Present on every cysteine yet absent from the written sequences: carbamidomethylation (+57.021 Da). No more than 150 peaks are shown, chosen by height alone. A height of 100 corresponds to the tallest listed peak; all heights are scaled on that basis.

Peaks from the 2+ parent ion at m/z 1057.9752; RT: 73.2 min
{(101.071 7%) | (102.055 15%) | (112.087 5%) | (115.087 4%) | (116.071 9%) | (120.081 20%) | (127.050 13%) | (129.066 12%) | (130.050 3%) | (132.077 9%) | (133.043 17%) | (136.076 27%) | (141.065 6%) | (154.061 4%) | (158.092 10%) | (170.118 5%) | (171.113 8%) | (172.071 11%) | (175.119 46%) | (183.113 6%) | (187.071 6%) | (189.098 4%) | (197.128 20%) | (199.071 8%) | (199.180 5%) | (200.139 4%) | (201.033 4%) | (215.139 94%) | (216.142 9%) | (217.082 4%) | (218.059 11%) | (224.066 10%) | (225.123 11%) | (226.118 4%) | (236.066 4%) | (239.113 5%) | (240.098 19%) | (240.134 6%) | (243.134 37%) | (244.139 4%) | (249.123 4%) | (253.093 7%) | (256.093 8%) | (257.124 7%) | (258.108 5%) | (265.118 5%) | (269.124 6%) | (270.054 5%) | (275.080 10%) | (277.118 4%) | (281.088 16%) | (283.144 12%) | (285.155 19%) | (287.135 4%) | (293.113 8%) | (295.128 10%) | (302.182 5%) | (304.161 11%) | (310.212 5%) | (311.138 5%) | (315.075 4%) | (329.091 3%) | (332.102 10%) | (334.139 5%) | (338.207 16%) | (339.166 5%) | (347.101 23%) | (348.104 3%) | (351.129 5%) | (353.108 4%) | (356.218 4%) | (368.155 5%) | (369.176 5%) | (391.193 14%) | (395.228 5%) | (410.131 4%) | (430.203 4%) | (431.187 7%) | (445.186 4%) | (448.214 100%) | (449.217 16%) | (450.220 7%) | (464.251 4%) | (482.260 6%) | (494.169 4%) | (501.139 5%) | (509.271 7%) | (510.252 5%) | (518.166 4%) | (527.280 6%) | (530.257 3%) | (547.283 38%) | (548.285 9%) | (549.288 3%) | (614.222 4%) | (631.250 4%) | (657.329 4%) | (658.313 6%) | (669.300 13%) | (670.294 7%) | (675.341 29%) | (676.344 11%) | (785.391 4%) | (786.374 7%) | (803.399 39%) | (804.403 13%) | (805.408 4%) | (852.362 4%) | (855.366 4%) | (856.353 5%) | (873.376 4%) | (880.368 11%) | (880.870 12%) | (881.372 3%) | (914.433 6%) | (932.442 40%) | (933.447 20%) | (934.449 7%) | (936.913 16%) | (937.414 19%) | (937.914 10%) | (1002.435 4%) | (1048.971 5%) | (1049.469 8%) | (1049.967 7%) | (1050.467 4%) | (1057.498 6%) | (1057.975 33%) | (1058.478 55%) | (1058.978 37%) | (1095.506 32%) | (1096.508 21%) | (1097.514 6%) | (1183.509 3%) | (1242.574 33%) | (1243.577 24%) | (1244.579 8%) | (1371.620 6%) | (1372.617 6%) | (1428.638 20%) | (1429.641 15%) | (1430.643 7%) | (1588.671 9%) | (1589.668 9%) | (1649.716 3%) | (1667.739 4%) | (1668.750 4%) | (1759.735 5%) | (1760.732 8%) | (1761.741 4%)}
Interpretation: ELLGNCGEFYEQQVGSER
Match confidence: 99%
Bonds covered: 15 of 17 | Neutral mass: 2113.936 Da
Interpreted peaks:
448.214,y4
215.139,a2
1058.478,p++ 13C
175.119,y1
932.442,y8
803.399,y7
547.283,y5
1058.978,p++ 13C2
243.134,b2
1057.975,p++
1242.574,y10
1095.506,y9
675.341,y6
136.076,imm(Y)
1243.577,y10 13C
347.101,int(CGE)
1096.508,y9 13C
120.081,imm(F)
1428.638,y12
933.447,y8 13C
285.155,int(LGN)
937.414,y16++ 13C
240.098,int(EQ-H2O)
133.043,imm(C(cam))
449.217,y4 13C
338.207,b3-H2O
936.913,y16++
1429.641,y12 13C
102.055,a1
391.193,y3
669.300,b6-H2O
804.403,y7 13C
283.144,int(FY-CO)
880.870,y15++ 13C
676.344,y6 13C
172.071,int(GN)
218.059,int(CG)
225.123,b2-H2O
304.161,y2
880.368,y15++
332.102,int(GNC)
937.914,y16++ 13C2
158.092,y1-NH3
275.080,int(NC)
1589.668,y13 13C
548.285,y5 13C
1588.671,y13
216.142,a2 13C
1049.469,p-NH3++
199.071,int(SE-H2O)
293.113,int(YE)
171.113,int(LG)
1760.732,y15 13C
1244.579,y10 13C2
1430.643,y12 13C2
101.071,imm(Q)
786.374,y7-NH3
1049.967,p-NH3++ 13C
431.187,y4-NH3
450.220,y4 13C2
257.124,int(QQ)
934.449,y8 13C2
509.271,b5-H2O
187.071,int(GE)
1372.617,y11 13C
1097.514,y9 13C2
914.433,y8-H2O
658.313,y6-NH3
527.280,b5
1371.620,y11
856.353,b8-NH3
258.108,int(EQ)
1759.735,y15
265.118,int(YE-CO)
311.138,int(FY)
1048.971,p-H2O++
334.139,int(GEF)
510.252,b5-NH3
395.228,b4-H2O
112.087,imm(R-NH3)
855.366,b8-H2O
1050.467,p-NH3++ 13C2
430.203,y4-H2O
657.329,y6-H2O
217.082,int(SE)
1667.739,b14
244.139,b2 13C
785.391,y7-H2O
494.169,int(CGEF)
249.123,int(EF-CO)
1761.741,y15 13C2
1668.750,b14 13C
356.218,b3
805.408,y7 13C2
445.186,int(LGNC)
873.376,b8
277.118,int(EF)
287.135,y2-NH3
1002.435,b9-H2O
329.091,int(CGE-H2O)
1183.509,b10
530.257,y5-NH3
1649.716,b14-H2O
881.372,y15++ 13C2
348.104,int(CGE) 13C
549.288,y5 13C2

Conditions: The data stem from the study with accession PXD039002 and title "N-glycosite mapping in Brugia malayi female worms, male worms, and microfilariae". The sample analysed here came from Brugia malayi. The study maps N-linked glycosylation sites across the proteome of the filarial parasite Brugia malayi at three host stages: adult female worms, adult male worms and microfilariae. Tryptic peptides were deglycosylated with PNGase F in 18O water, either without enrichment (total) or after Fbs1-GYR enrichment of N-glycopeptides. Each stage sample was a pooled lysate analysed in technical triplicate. The sample: material: microfilariae; time: microfilariae; treatment: PNGase F deglycosylation in 18O water; extract: total tryptic peptides (no enrichment). Proteins were subjected to digestion with trypsin. MS/MS on Q Exactive, fragmentation by HCD.